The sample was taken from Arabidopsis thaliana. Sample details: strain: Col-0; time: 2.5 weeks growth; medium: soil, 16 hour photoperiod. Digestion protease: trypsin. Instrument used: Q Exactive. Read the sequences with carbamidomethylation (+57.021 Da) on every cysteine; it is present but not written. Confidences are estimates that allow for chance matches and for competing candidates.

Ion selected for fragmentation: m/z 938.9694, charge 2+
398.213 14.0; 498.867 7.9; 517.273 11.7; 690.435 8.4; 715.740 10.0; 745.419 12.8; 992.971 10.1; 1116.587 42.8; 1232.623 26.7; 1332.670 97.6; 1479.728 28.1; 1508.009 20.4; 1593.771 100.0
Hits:
1. PSVNFTDEEIQELTVR (90%)
Formula: C81H129N21O30
Theoretical neutral mass: 1875.9214 Da
Intensity explained: 72%
Measured neutral mass: 1875.924 Da
Order not shown by the fragments: P1-V3, T6-D7, E8-I10, Q11-R16
Peak annotations: 745.419 y6, 1116.587 y9, 1332.670 y11, 1479.728 y12, 1593.771 y13